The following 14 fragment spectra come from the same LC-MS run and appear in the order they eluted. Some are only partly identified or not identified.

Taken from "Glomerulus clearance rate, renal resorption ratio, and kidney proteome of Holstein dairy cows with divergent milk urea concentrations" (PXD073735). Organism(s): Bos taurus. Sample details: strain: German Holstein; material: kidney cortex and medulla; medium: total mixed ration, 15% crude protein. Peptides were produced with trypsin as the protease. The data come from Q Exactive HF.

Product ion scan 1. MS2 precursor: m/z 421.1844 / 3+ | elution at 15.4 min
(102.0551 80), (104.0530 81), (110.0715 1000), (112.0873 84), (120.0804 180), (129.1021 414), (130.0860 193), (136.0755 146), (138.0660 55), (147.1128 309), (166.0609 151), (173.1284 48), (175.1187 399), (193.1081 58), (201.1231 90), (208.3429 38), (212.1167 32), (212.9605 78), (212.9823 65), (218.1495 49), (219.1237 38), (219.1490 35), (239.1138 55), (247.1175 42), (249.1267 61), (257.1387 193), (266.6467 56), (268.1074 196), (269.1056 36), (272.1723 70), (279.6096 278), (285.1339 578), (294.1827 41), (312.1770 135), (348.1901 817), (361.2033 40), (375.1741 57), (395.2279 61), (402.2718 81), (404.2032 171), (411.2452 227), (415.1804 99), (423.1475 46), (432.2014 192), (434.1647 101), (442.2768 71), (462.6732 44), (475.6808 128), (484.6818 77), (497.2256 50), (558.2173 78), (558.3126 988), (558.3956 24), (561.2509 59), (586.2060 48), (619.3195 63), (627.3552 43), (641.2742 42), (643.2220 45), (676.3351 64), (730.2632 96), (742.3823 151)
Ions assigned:
m/z 147.1128: y1 +K
m/z 294.1827: y2 +F
m/z 395.2279: y3 +T
m/z 266.6467: y4^2 +H
m/z 619.3195: y5 +S
m/z 676.3351: y6 +G
m/z 497.2256: y9^2 +N[-17.0265]GY
m/z 269.1056: b2 +HM
m/z 423.1475: b4 +N[-17.0265]G
m/z 586.2060: b5 +Y
m/z 643.2220: b6 +G
m/z 730.2632: b7 +S
m/z 434.1647: b8^2 +H
m/z 484.6818: b9^2 +T
m/z 558.2173: b10^2 +F
m/z 129.1021: y1-18
m/z 130.0860: y1-17
m/z 475.6808: b9-18^2
m/z 415.1804: parent-18^3
m/z 104.0530: immonium M
m/z 110.0715: immonium H
m/z 120.0804: immonium F
m/z 136.0755: immonium Y
Putative IDs:
1. HMN[-17.0265]GYGSHTFK [75%]

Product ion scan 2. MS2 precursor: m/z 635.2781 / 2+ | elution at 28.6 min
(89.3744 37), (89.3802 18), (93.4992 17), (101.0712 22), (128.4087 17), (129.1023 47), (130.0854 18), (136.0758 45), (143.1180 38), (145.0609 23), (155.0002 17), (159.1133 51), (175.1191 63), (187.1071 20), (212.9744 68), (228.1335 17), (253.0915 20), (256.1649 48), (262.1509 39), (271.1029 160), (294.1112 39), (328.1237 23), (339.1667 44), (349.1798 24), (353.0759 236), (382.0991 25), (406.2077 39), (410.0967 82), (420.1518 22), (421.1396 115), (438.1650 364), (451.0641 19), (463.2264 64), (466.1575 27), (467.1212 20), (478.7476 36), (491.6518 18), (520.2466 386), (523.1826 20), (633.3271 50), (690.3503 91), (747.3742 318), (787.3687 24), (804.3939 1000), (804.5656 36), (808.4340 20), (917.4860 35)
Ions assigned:
m/z 175.1191: y1 +R
m/z 262.1509: y2 +S
m/z 349.1798: y3 +S
m/z 406.2077: y4 +G
m/z 463.2264: y5 +G
m/z 520.2466: y6 +G
m/z 633.3271: y7 +I
m/z 690.3503: y8 +G
m/z 747.3742: y9 +G
m/z 804.3939: y10 +G
m/z 917.4860: y11 +I
m/z 145.0609: b2 +GS
m/z 353.0759: b4 +C[+47.9847]G
m/z 466.1575: b5 +I
m/z 523.1826: b6 +G
m/z 787.3687: y10-17
m/z 478.7476: y12-18^2
m/z 438.1650: a5
m/z 228.1335: internal GIG
Putative IDs:
1. GSC[+47.9847]GIGGGIGGGSSR [85%]
Calculated mass: 1268.5415 Da
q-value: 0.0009

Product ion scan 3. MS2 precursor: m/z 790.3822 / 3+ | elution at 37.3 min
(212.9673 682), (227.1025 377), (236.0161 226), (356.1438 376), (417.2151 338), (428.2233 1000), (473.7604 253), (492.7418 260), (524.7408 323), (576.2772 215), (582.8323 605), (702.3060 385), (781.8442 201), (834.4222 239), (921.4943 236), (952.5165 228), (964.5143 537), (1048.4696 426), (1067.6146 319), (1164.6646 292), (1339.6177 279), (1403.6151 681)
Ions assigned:
m/z 576.2772: y5
m/z 1048.4696: y9
m/z 524.7408: y9^2
m/z 1403.6151: y12 +PEE
m/z 702.3060: y12^2
m/z 428.2233: b4
m/z 964.5143: b9
m/z 492.7418: y9-64^2
m/z 834.4222: b8-17
m/z 417.2151: b8-18^2
m/z 473.7604: b9-18^2
m/z 227.1025: internal PE
m/z 356.1438: internal PEE
Putative IDs:
1. RVGDPPQTLPEEPM[+15.9949]EVQGSER with an M+2 precursor [60%]

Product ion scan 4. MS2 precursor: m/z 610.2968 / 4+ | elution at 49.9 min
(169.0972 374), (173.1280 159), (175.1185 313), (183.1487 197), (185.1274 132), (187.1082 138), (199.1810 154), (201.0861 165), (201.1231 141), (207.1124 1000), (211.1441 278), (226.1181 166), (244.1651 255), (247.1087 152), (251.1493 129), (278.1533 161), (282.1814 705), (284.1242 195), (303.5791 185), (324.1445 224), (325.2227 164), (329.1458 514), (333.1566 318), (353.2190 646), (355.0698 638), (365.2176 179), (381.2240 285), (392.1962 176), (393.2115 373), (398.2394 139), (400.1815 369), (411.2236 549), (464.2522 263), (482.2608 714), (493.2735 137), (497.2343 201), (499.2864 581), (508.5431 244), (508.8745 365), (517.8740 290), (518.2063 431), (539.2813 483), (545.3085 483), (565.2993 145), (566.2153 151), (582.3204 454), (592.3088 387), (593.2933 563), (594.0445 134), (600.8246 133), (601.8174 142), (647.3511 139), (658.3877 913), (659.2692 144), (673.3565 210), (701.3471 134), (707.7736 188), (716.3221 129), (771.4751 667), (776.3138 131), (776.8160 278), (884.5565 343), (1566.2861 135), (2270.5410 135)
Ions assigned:
m/z 175.1185: y1 +R
m/z 545.3085: y5
m/z 658.3877: y6 +I
m/z 771.4751: y7 +I
m/z 884.5565: y8 +L
m/z 566.2153: b9^2
m/z 707.7736: b12^2 +PEG
m/z 776.3138: b13^2 +H
m/z 517.8740: b13^3
m/z 207.1124: a2
m/z 284.1242: internal PEG
m/z 647.3511: internal PEGHLI
m/z 518.2063: b13^3 iso1
m/z 776.8160: b13^2 iso1
Putative IDs:
1. SFWHHSM[+15.9949]DSPEGHLIIAEVAR with an M+3 precursor [70%]
2. SFW[+15.9949]HHSMDSPEGHLIIAEVAR with an M+3 precursor [15%]
Source protein: Biotinidase (BTD, A6QQ07)
Residues: 301-321

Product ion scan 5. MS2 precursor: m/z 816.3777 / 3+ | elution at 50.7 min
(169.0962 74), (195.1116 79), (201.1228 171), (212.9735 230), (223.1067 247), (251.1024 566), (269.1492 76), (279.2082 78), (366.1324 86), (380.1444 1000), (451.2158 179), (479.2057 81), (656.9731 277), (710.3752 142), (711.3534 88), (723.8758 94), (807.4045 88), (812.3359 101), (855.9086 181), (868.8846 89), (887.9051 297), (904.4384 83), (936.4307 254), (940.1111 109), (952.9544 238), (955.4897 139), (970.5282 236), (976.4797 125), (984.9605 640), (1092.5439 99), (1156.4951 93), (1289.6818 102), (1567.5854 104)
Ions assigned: no ion series assigned
Putative IDs: unassigned

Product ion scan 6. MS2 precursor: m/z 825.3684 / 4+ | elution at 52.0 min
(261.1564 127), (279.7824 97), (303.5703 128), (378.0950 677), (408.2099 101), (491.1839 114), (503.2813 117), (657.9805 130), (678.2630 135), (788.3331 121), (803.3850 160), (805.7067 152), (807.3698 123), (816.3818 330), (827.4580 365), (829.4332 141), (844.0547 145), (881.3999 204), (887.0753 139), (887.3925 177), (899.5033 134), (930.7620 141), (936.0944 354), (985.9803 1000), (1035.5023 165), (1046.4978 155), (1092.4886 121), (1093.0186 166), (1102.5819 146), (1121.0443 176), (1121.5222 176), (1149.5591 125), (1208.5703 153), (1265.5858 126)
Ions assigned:
m/z 985.9803: y17^2
m/z 1035.5023: y18^2 +V
m/z 1121.0443: y20^2 +GN
m/z 805.7067: y21^3 +C[+71.0371]
m/z 1265.5858: y22^2 +D
m/z 844.0547: y22^3
m/z 887.0753: y23^3 +E
m/z 936.0944: y24^3 +F
m/z 378.0950: b3 +DDM[+15.9949]
m/z 491.1839: b4 +I
Putative IDs:
1. DDM[+15.9949]IFEDC[+71.0371]GNVPSELKDRGELNNEQGER with an M+2 precursor [90%]
Calculated mass: 3295.4357 Da
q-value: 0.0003
Source protein: Sodium/potassium-transporting ATPase subunit beta (ATP1B1, G3MWR4)
Residues: 119-146

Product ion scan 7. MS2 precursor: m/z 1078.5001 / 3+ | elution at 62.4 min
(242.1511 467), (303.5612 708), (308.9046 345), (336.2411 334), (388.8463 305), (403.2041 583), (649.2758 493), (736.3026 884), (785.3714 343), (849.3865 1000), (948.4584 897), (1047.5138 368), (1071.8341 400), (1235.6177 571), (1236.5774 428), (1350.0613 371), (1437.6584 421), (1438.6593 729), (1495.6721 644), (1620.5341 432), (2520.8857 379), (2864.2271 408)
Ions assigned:
m/z 403.2041: y3 +NNR
m/z 649.2758: y5 +MD
m/z 736.3026: y6 +S
m/z 849.3865: y7 +L
m/z 948.4584: y8 +V
m/z 1047.5138: y9 +V
m/z 1235.6177: y11 +TS
m/z 1437.6584: y13 +SD
m/z 1495.6721: y25^2
m/z 242.1511: b2 +QL
m/z 1071.8341: parent-18^3
m/z 1438.6593: y13 iso1
Putative IDs:
1. QLYEEEIREM[+15.9949]Q[+0.9840]SQISDTSVVLSMDNNR with an M+2 precursor [45%]
2. QLYEEEIREM[+15.9949]QSQ[+0.9840]ISDTSVVLSMDNNR with an M+2 precursor [35%]
3. QLYEEEIREM[+15.9949]QSQISDTSVVLSMDNNR with an M+3 precursor [10%]
Source protein: Keratin, type II cytoskeletal 8 (LOC515823, F1MU12)
Residues: 233-259

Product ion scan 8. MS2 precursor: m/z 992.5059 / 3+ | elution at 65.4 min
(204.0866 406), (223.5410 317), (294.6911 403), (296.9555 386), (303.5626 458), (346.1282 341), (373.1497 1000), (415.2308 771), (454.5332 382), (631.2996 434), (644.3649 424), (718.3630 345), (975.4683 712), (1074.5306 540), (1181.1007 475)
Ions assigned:
m/z 415.2308: y4
m/z 644.3649: y6 +TK
m/z 975.4683: y9 +TDD
m/z 1074.5306: y10 +V
m/z 1181.1007: y22^2
m/z 373.1497: b3 +GEW
m/z 718.3630: b13-18^2
Putative IDs:
1. GEWIKPGAIVIDC[+71.0371]GINYVTDDTKPNGK with an M+1 precursor [60%]

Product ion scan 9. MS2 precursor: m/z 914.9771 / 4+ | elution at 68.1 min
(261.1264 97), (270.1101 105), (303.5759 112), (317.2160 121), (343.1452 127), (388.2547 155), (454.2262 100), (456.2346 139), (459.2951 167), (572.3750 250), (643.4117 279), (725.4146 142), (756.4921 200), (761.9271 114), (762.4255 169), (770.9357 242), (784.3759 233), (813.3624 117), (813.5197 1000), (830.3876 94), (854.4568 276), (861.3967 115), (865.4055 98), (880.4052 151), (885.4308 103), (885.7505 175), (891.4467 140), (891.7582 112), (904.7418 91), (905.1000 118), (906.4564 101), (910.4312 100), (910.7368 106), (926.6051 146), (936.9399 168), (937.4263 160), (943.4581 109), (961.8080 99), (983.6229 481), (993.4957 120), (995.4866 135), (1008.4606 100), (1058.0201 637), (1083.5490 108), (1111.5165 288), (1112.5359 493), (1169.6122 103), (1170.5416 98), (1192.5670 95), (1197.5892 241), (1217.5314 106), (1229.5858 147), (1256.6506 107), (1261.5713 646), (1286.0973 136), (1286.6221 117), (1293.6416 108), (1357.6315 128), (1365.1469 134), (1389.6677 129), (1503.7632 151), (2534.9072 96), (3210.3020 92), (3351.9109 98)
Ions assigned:
m/z 317.2160: y3 +AVK
m/z 388.2547: y4 +A
m/z 459.2951: y5 +A
m/z 572.3750: y6 +L
m/z 643.4117: y7 +A
m/z 756.4921: y8 +L
m/z 813.5197: y9 +G
m/z 926.6051: y10 +I
m/z 983.6229: y11 +G
m/z 770.9357: y17^2
m/z 261.1264: b2 +M[+15.9949]I
m/z 1261.5713: b11
m/z 1389.6677: b12 +K
m/z 880.4052: b16^2
m/z 936.9399: b17^2 +I
m/z 993.4957: b18^2 +I
m/z 1058.0201: b19^2 +E
m/z 1286.0973: b24^2
m/z 1365.1469: b26^2 +TG
m/z 910.4312: b26^3
m/z 761.9271: y17-18^2
m/z 762.4255: y17-17^2
m/z 270.1101: internal PGD
Putative IDs:
1. M[+15.9949]IEDAEREGTIKPGDTIIEPTSGNTGIGLALAAAVK with an M+2 precursor [90%]
Calculated mass: 3653.8822 Da
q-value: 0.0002
Source protein: Cystathionine beta-synthase (CBS, A0A3Q1LSY7)
Residues: 153-188

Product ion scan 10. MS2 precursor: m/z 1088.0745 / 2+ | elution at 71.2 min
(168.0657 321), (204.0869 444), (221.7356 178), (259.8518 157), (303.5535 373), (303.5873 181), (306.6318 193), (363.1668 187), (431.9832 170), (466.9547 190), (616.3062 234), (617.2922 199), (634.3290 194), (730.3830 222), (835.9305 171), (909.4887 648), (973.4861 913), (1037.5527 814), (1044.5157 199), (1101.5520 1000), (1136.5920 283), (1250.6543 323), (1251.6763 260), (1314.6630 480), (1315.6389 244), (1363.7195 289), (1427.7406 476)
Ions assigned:
m/z 973.4861: y10
m/z 1044.5157: y11 +A
m/z 1101.5520: y12 +G
m/z 1314.6630: y14 +NV
m/z 1427.7406: y15 +L
m/z 363.1668: b3 +TNF
m/z 634.3290: b6 +SLA
m/z 909.4887: y10-64
m/z 1037.5527: y12-64
m/z 1250.6543: y14-64
m/z 616.3062: b6-18
m/z 617.2922: b6-17
m/z 730.3830: b7-17
Putative IDs:
1. TNFSLAILNVGAPAAGM[+15.9949]NAAVR with an M+1 precursor [90%]
Calculated mass: 2173.1314 Da
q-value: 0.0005
Source protein: ATP-dependent 6-phosphofructokinase, liver type (PFKL, A1A4J1)
Residues: 398-419

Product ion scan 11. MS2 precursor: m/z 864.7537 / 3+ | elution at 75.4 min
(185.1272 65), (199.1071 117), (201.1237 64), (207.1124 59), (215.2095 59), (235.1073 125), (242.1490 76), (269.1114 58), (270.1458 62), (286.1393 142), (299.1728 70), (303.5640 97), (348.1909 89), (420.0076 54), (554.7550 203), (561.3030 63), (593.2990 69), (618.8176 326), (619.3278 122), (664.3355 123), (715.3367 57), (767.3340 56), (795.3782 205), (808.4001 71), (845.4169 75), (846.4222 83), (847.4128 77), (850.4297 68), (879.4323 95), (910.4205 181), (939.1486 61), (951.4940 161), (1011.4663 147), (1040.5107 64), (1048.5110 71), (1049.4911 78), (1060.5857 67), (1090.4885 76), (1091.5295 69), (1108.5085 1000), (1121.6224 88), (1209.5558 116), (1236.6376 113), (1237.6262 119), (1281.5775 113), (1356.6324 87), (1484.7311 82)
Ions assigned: no ion series assigned
Putative IDs: unassigned

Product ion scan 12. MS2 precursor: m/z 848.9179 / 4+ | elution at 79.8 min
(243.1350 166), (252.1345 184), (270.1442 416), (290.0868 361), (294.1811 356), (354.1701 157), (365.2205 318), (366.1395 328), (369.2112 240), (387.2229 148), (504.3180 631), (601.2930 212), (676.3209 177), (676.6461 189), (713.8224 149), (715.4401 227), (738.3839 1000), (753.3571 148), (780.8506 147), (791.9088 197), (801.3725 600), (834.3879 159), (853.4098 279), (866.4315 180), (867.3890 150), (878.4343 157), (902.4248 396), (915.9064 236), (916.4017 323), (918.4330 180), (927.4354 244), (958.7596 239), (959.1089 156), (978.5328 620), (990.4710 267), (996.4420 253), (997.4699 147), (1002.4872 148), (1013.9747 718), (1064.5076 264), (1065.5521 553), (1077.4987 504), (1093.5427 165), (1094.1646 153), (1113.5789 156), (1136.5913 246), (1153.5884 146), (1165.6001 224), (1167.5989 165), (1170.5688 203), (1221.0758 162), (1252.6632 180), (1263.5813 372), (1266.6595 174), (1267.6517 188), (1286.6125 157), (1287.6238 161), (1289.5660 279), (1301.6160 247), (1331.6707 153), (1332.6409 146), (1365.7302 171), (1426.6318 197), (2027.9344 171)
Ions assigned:
m/z 294.1811: y2 +FK
m/z 365.2205: y3 +A
m/z 738.3839: y6 +PFE
m/z 853.4098: y7 +D
m/z 990.4710: y8 +H
m/z 1077.4987: y9 +S
m/z 1263.5813: y10 +W
m/z 1426.6318: y11 +Y
m/z 713.8224: y11^2
m/z 915.9064: y14^2 +FQE
m/z 1013.9747: y16^2 +PV
m/z 676.3209: y16^3
m/z 1170.5688: y19^2 +DVV
m/z 1221.0758: y20^2 +T
m/z 1002.4872: y25^3
m/z 1064.5076: y27^3 +SV
m/z 1093.5427: y28^3 +S
m/z 387.2229: b4
m/z 1167.5989: b11
m/z 1266.6595: b12 +V
m/z 1365.7302: b13 +V
m/z 270.1442: b3-18
m/z 369.2112: b4-18
m/z 916.4017: y14^2 iso1
Putative IDs:
1. LSSVLLNSHTDVVPVFQEYWSHDPFEAFK with an M+1 precursor [80%]
2. LSSVLLN[+0.9840]SHTDVVPVFQEYWSHDPFEAFK [5%]
Source protein: N-acyl-aliphatic-L-amino acid amidohydrolase (ACY1, F6REA4)
Residues: 72-100

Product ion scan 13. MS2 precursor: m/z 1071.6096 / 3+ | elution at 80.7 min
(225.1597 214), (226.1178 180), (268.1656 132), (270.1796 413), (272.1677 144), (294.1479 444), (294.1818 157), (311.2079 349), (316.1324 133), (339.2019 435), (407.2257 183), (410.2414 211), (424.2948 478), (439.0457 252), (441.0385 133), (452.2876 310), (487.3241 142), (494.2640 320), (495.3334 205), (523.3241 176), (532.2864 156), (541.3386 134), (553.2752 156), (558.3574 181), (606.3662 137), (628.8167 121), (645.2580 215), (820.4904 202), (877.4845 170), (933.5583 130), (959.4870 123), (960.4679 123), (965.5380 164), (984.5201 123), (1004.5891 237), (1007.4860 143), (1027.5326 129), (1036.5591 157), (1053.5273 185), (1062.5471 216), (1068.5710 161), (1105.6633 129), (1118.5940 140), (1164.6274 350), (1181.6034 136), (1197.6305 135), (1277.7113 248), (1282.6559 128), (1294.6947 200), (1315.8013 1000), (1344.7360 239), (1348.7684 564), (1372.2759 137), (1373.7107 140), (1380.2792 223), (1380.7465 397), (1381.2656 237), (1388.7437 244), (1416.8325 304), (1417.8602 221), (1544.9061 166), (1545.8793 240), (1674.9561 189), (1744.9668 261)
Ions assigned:
m/z 487.3241: y4
m/z 558.3574: y5 +A
m/z 820.4904: y7 +YV
m/z 1105.6633: y10 +TAL
m/z 1315.8013: y12 +PL
m/z 1416.8325: y13 +T
m/z 1544.9061: y14 +Q
m/z 1744.9668: y16 +AE
m/z 1344.7360: y25^2
m/z 1380.2792: y26^2 +A
m/z 268.1656: b3 +LGP
m/z 339.2019: b4 +A
m/z 452.2876: b5 +L
m/z 523.3241: b6 +A
m/z 1277.7113: b25^2
m/z 541.3386: y5-17
m/z 606.3662: b7-18
m/z 877.4845: b10-17
m/z 311.2079: a4
m/z 424.2948: a5
m/z 226.1178: internal GPA
Putative IDs:
1. LGPALATGNVVVM[+15.9949]KVAEQTPLTALYVANLIK with an M+2 precursor [85%]
2. LGPALATGN[+0.9840]VVVM[+15.9949]KVAEQTPLTALYVANLIK with an M+1 precursor [5%]
Calculated mass: 3209.8098 Da
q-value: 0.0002
Source protein: Aldehyde dehydrogenase, mitochondrial (ALDH2, P20000)
Residues: 199-229

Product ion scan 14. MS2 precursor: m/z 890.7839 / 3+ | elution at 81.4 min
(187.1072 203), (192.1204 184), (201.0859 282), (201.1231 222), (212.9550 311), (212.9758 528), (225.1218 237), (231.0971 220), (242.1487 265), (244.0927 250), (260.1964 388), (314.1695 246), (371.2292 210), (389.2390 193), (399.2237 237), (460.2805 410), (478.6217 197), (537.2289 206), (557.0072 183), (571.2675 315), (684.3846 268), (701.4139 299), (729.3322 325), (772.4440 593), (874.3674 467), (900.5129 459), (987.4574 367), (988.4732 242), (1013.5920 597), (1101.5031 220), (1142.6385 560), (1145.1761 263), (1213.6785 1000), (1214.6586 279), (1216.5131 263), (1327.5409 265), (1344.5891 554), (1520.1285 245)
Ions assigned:
m/z 260.1964: y2 +LK
m/z 389.2390: y3 +E
m/z 460.2805: y4 +A
m/z 701.4139: y6 +QI
m/z 772.4440: y7 +A
m/z 900.5129: y8 +Q
m/z 1013.5920: y9 +L
m/z 1142.6385: y10 +E
m/z 1213.6785: y11 +A
m/z 399.2237: b3 +[+27.9949]-KLE
m/z 571.2675: b5 +GD
m/z 874.3674: b8 +STD
m/z 987.4574: b9 +L
m/z 1101.5031: b10 +N
m/z 1216.5131: b11 +D
m/z 1344.5891: b12 +Q
m/z 729.3322: b13^2 +I
m/z 684.3846: y6-17
m/z 1327.5409: b12-17
m/z 371.2292: a3
m/z 201.0859: internal AE
m/z 242.1487: internal QI
m/z 244.0927: internal DQ
m/z 314.1695: internal IAE
Putative IDs:
1. [+27.9949]-KLEGDSTDLNDQIAELQAQIAELK [80%]